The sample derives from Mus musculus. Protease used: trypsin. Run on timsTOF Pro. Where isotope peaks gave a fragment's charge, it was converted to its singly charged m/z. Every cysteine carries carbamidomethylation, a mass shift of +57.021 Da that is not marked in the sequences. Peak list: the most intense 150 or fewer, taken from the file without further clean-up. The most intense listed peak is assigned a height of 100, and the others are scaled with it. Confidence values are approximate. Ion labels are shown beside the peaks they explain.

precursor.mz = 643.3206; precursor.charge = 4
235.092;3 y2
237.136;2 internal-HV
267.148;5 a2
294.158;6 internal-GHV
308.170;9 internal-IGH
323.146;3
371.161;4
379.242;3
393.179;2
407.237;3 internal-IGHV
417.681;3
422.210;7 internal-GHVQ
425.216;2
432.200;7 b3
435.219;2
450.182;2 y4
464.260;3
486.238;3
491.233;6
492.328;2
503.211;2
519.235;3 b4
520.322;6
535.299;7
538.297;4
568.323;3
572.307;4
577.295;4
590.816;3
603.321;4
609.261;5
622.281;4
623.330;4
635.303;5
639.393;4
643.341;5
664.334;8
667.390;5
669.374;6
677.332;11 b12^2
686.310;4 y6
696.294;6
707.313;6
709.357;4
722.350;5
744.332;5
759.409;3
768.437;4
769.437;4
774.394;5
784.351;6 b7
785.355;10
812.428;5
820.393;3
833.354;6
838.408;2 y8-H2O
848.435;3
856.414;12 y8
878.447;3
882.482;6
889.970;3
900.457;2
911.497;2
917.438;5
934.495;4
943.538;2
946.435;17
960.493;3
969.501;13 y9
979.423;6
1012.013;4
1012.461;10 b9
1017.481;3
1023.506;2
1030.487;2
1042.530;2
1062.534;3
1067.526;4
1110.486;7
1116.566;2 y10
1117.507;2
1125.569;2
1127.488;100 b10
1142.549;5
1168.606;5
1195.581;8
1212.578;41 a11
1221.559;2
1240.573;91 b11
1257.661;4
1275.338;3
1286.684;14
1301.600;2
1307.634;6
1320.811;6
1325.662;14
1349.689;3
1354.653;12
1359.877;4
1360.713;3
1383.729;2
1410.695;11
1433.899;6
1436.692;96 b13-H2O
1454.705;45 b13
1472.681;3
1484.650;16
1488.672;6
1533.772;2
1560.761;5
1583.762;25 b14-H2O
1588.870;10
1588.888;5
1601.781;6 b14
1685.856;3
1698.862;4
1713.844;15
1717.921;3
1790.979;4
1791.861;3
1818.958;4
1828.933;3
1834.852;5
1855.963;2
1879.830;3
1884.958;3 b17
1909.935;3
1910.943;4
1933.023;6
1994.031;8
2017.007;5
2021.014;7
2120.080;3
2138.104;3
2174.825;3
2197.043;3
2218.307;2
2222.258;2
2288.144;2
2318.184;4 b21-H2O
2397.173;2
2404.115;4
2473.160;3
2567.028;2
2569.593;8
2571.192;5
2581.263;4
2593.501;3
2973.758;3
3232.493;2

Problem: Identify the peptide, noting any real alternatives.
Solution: FFHSGAHIDDLITFLIGHVQSSE
Estimated probability: 99%

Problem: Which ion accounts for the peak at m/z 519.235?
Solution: m/z 519.235 is assigned as b4, that is, the first 4 residues (FFHS), charge 1+.